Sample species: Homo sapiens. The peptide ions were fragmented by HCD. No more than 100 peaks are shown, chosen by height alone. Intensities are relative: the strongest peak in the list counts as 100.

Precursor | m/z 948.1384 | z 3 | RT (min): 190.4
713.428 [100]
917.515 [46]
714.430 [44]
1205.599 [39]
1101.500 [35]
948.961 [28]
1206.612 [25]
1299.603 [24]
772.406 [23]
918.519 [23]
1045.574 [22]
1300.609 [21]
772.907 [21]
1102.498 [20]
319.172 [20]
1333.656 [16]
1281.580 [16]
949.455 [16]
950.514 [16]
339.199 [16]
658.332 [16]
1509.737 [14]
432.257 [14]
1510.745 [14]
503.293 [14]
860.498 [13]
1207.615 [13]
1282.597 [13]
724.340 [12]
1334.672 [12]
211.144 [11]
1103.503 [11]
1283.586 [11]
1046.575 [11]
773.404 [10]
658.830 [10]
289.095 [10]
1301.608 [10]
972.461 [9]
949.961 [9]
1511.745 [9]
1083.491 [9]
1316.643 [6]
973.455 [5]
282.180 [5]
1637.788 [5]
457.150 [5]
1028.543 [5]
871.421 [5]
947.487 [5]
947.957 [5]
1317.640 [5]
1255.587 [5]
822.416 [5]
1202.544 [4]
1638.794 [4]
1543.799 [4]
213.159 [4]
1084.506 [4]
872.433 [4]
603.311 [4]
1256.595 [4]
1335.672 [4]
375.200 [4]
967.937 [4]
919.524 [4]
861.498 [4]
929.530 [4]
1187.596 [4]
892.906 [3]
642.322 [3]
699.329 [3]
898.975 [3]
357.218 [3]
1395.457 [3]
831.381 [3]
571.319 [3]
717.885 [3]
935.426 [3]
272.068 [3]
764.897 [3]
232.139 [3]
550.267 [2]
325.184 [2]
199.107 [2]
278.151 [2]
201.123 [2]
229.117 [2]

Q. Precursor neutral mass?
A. 2841.393 Da = 3 × (m/z − 1.00728).

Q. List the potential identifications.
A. VLMDQHFTEPTPIQC(cam)QGFPLALSGR
ID confidence: 99%

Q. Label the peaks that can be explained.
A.
m/z 232.14: y2
m/z 319.17: y3
m/z 432.26: y4
m/z 503.29: y5
m/z 713.43: y7
m/z 357.22: y7 2+
m/z 860.50: y8
m/z 917.52: y9
m/z 1045.57: y10
m/z 1205.60: y11
m/z 603.31: y11 2+
m/z 1333.66: y12
m/z 1543.80: y14
m/z 772.41: y14 2+
m/z 213.16: b2
m/z 724.34: b6
m/z 871.42: b7
m/z 972.46: b8
m/z 1101.50: b9
m/z 1299.60: b11
m/z 1509.74: b13
m/z 1637.79: b14
m/z 1028.54: y10-NH3
m/z 1187.60: y11-H2O
m/z 1316.64: y12-NH3
m/z 658.33: y12-H2O 2+
m/z 1083.49: b9-H2O
m/z 1281.58: b11-H2O
m/z 199.11: internal PT
m/z 201.12: internal LS
m/z 211.14: internal PI
m/z 282.18: internal PLA
m/z 289.10: internal QC(cam)
m/z 339.20: internal PIQ
m/z 658.83: y12-H2O 2+ isotope
m/z 714.43: y7 isotope
m/z 772.91: y14 2+ isotope
m/z 773.40: y14 2+ 2nd isotope
m/z 861.50: y8 isotope
m/z 918.52: y9 isotope
m/z 919.52: y9 2nd isotope
m/z 1046.58: y10 isotope
m/z 1102.50: b9 isotope
m/z 1103.50: b9 2nd isotope
m/z 1206.61: y11 isotope
m/z 1207.62: y11 2nd isotope
m/z 1300.61: b11 isotope
m/z 1301.61: b11 2nd isotope
m/z 1317.64: y12-NH3 isotope
m/z 1510.75: b13 isotope
m/z 1511.75: b13 2nd isotope
m/z 1638.79: b14 isotope

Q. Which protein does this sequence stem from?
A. Probable ATP-dependent RNA helicase DDX17 (DDX17, Q92841), residues 185 to 209.

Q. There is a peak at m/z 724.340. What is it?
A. The m/z 724.340 peak is b6, meaning the first 6 residues (VLMDQH), charge 1+.